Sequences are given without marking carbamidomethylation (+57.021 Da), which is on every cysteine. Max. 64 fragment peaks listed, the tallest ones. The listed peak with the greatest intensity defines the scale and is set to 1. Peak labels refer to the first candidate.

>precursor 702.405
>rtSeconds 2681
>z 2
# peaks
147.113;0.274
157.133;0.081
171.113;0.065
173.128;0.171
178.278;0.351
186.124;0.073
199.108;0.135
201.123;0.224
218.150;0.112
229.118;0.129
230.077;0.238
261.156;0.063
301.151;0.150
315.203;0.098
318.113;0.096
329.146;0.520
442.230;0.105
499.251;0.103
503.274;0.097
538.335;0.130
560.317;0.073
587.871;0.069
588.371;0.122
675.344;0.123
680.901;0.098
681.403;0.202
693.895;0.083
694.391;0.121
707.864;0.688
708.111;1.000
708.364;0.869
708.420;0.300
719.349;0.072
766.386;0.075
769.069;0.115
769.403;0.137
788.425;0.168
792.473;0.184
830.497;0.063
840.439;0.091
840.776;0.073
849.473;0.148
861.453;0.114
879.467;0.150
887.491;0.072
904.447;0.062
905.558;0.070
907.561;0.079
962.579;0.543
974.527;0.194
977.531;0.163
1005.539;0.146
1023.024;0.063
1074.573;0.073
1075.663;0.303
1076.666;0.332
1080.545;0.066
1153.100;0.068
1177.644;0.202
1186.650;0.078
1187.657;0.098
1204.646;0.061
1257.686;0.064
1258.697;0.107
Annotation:
962.579 → y9+
329.146 → b3+
1076.666 → y10+ 13C
1075.663 → y10+
147.113 → y1+
230.077 → b2+
201.123 → y2-NH3+
792.473 → y7+
301.151 → a3+
538.335 → y10++
694.391 → precursor-NH3++ 13C
218.150 → y2+
442.230 → b4+
499.251 → b5+
1187.657 → b11+ 13C
693.895 → precursor-NH3++
1186.650 → b11+
905.558 → y8+
587.871 → y11++
1257.686 → b12+
Possible identities: {"(+43.01)-GEVLGITRFGLAK": "85%", "something unlisted": "15%"}
Mods: carbamylation on the N-terminus; Formula: C63H106N18O18; Calculated mass: 1402.7932 Da; Cleavages seen: 7 of 12; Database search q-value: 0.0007; Precursor neutral mass: 1402.795 Da; Residues whose order the peaks leave open: G1-E2, T7-L11

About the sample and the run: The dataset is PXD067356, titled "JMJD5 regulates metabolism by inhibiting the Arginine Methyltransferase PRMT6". Species listed for the study: Homo sapiens and Mus musculus. Sample conditions: genotype: JMJD5 catalytically dead mutant. Protein digestion was performed with trypsin. Fragmentation by HCD; spectra measured on Orbitrap Fusion Lumos.